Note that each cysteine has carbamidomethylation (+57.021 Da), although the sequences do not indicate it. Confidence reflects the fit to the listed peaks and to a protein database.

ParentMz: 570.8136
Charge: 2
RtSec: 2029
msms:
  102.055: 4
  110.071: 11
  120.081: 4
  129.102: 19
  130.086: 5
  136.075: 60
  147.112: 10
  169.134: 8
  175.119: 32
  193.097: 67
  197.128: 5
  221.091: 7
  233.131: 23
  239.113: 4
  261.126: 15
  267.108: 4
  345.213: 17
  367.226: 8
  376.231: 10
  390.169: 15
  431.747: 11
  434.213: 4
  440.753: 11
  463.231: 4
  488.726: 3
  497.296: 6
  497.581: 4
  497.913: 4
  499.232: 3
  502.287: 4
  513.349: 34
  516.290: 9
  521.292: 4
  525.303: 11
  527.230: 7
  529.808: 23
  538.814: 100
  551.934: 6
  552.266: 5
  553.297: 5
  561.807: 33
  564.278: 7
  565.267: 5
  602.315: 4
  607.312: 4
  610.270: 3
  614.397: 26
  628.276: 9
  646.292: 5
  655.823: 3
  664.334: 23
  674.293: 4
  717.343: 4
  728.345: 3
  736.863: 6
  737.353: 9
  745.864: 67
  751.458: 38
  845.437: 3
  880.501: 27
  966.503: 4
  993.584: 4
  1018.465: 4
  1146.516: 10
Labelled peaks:
mz,ion
175.12,y1 +R
513.35,y4 +PIK
614.40,y5 +T
751.46,y6 +H
376.23,y6^2+
880.50,y7 +E
440.75,y7^2+
993.58,y8 +L
497.30,y8^2+
261.13,b2 +M[Oxidation]L
390.17,b3 +E
527.23,b4 +H
628.28,b5 +T
966.50,b8 +PIK
367.23,y6-18^2+
431.75,y7-18^2+
197.13,b2-64
463.23,b4-64
564.28,b5-64
610.27,b5-18
233.13,a2
499.23,a4
538.81,precursor-64^2+
561.81,precursor-18^2+
102.06,immonium E
110.07,immonium H
Top hit: M[Oxidation]LEHTPIKR
How sure: 99%
Other candidates: none
Mods: oxidation on M1 | Chemical formula: C49H85N15O14S | Bond coverage: 6 of 8 | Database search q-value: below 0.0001 | Observed mass: 1139.613 Da
Further peaks fit a co-eluting peptide: GYYNRPDKDEQPTK, charge 3, m/z 570.94; its peaks: y1 147.11, b2 221.09, y3 345.21, y5 602.32, y6 717.34, y7 845.44

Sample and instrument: The protease used was trypsin. Measured on Orbitrap Exploris 480 (HCD).